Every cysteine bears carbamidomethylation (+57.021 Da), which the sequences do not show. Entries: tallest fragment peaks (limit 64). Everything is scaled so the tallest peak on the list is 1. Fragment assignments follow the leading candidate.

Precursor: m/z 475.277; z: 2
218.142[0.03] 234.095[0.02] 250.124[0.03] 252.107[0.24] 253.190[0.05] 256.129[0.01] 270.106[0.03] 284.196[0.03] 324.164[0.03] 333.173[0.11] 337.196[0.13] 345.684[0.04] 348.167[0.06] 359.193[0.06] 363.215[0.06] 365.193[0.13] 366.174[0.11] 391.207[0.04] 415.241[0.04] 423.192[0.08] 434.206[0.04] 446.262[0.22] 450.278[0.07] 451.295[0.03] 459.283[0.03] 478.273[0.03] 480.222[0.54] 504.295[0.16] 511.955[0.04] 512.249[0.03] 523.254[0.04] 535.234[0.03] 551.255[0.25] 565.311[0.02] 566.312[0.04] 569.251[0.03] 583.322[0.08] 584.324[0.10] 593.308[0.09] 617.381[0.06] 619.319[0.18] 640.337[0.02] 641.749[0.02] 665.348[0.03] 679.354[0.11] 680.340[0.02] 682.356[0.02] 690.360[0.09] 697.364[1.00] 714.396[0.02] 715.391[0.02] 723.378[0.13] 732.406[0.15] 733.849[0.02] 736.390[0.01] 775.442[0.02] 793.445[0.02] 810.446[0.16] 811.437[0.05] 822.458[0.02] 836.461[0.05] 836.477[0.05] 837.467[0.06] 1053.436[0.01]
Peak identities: y3 +DAK at 333.173, y4 +L at 446.262, y5 +H at 583.322, y6 +G at 640.337, y7 +G at 697.364, y8 +L at 810.446, b2 +[Delta:H(2)C(2)]-IL at 253.190, b5 +GGH at 504.295, b6 +L at 617.381, b7 +D at 732.406, y5-H2O at 565.311, y7-H2O at 679.354, y7-NH3 at 680.340, b7-H2O at 714.396, internal-LGGH at 365.193
Leading candidate: [Delta:H(2)C(2)]-ILGGHLDAK, strong
PTMs: an acetaldehyde adduct on the N-terminus; Calculated monoisotopic mass: 948.5393 Da; Residues the ladder does not order: A8-K9

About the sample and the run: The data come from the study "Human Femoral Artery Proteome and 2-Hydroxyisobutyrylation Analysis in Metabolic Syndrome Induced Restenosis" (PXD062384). Sample origin: Homo sapiens. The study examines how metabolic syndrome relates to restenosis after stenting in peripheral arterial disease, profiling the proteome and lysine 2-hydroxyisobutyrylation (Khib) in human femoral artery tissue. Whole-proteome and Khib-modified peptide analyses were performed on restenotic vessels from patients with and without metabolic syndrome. The protease used was trypsin. Acquisition was done on timsTOF Pro. The software merged each recognised isotope cluster into one peak at charge 1.